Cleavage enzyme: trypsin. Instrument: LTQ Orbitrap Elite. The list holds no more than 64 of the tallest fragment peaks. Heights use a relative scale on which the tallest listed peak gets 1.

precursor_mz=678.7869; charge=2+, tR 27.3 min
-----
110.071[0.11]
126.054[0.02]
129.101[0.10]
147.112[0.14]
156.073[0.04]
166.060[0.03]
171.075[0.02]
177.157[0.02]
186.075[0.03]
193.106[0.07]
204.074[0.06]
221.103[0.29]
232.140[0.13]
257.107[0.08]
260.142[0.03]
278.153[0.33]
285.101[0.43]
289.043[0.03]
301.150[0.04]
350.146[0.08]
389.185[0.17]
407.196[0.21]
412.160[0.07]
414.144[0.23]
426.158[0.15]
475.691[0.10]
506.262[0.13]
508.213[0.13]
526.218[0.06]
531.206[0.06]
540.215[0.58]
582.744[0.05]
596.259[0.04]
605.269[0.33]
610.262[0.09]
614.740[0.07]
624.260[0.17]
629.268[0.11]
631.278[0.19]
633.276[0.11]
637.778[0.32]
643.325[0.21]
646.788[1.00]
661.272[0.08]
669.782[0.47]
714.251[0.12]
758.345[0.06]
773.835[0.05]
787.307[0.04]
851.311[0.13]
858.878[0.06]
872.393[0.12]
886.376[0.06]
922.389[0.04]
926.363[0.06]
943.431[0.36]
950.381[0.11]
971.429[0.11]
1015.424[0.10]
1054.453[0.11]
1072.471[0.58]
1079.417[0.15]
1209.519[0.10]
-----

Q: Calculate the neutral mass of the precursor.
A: M = (m/z − 1.00728) × 2 = 1355.559 Da.

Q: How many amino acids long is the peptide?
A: Number of residues: 11.

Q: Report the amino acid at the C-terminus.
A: K = lysine.

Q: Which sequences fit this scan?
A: M[Oxidation]HEANDHVEMK - high, 99%

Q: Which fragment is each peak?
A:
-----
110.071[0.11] imm. H
126.054[0.02] ?
129.101[0.10] y1-H2O
147.112[0.14] y1
156.073[0.04] ?
166.060[0.03] ?
171.075[0.02] ?
177.157[0.02] ?
186.075[0.03] ?
193.106[0.07] ?
204.074[0.06] ?
221.103[0.29] b2-CH4SO
232.140[0.13] ?
257.107[0.08] a2
260.142[0.03] y2-H2O
278.153[0.33] y2
285.101[0.43] b2
289.043[0.03] ?
301.150[0.04] ?
350.146[0.08] b3-CH4SO
389.185[0.17] y3-H2O
407.196[0.21] y3
412.160[0.07] ?
414.144[0.23] b3
426.158[0.15] b7++
475.691[0.10] b8++
506.262[0.13] y4
508.213[0.13] ?
526.218[0.06] ?
531.206[0.06] b9-H2O++
540.215[0.58] b9++
582.744[0.05] ?
596.259[0.04] y10-H2O++
605.269[0.33] y10++
610.262[0.09] ?
614.740[0.07] ?
624.260[0.17] ?
629.268[0.11] ?
631.278[0.19] ?
633.276[0.11] ?
637.778[0.32] ?
643.325[0.21] y5
646.788[1.00] p-CH4SO++
661.272[0.08] ?
669.782[0.47] p-H2O++
714.251[0.12] b6
758.345[0.06] y6
773.835[0.05] ?
787.307[0.04] b7-CH4SO
851.311[0.13] b7
858.878[0.06] ?
872.393[0.12] y7
886.376[0.06] b8-CH4SO
922.389[0.04] a8
926.363[0.06] ?
943.431[0.36] y8
950.381[0.11] b8
971.429[0.11] ?
1015.424[0.10] b9-CH4SO
1054.453[0.11] y9-H2O
1072.471[0.58] y9
1079.417[0.15] b9
1209.519[0.10] y10
-----

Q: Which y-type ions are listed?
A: y1, y2, y3, y4, y5, y6, y7, y8, y9 and y10.

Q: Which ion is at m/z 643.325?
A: You are looking at y5 at m/z 643.325, which corresponds to the last 5 residues (HVEMK), charge 1+.

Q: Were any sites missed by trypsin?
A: No, none.